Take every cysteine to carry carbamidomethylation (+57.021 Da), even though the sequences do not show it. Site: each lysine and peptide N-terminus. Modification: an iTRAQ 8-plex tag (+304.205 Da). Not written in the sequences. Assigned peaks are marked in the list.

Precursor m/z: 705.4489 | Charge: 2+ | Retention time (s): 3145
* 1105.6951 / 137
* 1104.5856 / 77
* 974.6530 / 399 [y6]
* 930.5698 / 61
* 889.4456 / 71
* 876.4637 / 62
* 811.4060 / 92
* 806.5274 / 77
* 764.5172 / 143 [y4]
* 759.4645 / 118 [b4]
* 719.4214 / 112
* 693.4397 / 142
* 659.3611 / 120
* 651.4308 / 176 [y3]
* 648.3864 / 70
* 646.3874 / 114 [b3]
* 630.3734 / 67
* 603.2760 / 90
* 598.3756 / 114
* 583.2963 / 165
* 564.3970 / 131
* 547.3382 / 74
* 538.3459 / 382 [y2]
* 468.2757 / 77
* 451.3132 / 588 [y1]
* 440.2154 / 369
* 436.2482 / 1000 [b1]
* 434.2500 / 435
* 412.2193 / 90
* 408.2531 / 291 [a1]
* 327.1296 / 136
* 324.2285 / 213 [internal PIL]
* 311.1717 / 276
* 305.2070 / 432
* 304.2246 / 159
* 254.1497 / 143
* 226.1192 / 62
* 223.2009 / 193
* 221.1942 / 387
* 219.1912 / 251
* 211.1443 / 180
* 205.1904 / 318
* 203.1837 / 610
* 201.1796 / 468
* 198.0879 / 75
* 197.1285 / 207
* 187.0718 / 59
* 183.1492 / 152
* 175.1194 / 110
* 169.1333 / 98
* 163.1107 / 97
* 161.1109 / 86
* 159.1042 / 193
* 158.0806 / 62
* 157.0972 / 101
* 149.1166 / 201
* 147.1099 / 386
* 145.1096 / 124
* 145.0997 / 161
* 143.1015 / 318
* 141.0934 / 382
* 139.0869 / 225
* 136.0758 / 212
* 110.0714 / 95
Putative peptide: MPILISK [confident, 98%]
PTMs: only the fixed ones | Precursor mass error: -7.4 ppm | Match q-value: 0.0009 | Measured neutral mass: 1408.883 Da

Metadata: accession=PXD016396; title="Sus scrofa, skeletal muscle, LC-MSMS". The sample derives from Sus scrofa domesticus. Recorded for this sample: run type: fraction series; strain: Duroc x Landrace x Large White crossbred; material: longissimus dorsi skeletal muscle; multiplexed diets: control (1.31% lysine), lysine deficiency (0.83% lysine), lysine rescue, pooled reference; fraction: 10. The proteins underwent trypsin digestion. Instrument: Orbitrap Fusion, HCD.